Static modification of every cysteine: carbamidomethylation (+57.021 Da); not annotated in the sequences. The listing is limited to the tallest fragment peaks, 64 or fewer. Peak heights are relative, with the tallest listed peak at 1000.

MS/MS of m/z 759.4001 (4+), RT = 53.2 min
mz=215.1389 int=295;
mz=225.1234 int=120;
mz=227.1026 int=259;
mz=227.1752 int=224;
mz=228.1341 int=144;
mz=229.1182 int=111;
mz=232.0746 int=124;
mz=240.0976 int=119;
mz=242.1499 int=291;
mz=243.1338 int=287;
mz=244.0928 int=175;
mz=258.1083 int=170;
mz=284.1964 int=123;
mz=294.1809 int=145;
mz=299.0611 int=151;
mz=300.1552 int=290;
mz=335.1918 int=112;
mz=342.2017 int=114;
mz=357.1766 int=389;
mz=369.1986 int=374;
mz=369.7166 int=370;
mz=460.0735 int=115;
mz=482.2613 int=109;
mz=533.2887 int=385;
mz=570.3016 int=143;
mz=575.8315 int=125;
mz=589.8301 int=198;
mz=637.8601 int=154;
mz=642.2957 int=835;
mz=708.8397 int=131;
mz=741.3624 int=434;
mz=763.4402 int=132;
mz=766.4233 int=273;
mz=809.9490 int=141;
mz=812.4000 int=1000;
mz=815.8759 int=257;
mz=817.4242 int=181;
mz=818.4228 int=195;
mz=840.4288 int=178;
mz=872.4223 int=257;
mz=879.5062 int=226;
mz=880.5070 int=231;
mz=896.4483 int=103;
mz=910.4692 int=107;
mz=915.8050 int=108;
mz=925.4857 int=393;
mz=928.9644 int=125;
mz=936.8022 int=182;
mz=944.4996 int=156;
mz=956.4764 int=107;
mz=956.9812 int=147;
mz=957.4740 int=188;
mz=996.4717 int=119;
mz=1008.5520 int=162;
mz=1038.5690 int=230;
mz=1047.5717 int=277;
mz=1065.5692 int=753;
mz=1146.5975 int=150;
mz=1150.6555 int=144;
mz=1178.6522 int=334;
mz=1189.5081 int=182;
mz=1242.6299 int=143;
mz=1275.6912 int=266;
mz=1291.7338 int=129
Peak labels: 369.20: y3, 642.30: y6, 741.36: y7, 812.40: y8, 925.49: y9, 1038.57: y10, 1242.63: y12, 815.88: y16(2+), 872.42: y17(2+), 928.96: y18(2+), 300.16: b3, 570.30: b5, 766.42: b7, 879.51: b8, 1008.55: b9, 1065.57: b10, 533.29: b10(2+), 1178.65: b11, 589.83: b11(2+), 1291.73: b12, 637.86: b12-17(2+), 1150.66: a11, 215.14: int(EL-28), 225.12: int(EL-18), 227.18: int(IL), 228.13: int(AVG), 229.12: int(LD), 243.13: int(EL), 284.20: int(GIL), 342.20: int(VLE), 880.51: b8 13C
Proposed peptides:
  GELRNPVLEGILLDGSEGM[+15.9949]LIAVGTDGHR (secure)
Chemical formula: C129H216N38O44S; Bond coverage: 16 of 28; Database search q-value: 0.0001; Measured neutral mass: 3033.571 Da; Residues whose order the peaks leave open: G1-L3, R4-N5, P6-V7, D14-E17, G18-M19, G24-D26, G27-R29

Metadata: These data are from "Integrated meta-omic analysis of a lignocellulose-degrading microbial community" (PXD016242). Experimental condition: organism: SEM1b microbial consortium (Ruminiclostridium thermocellum, Coprothermobacter proteolyticus, Methanothermobacter thermautotrophicus and others); material: cells from culture; medium: spruce cellulose medium; time: 23 h. Enzymatic digestion was performed using trypsin. Spectra from Q Exactive, fragmentation method HCD.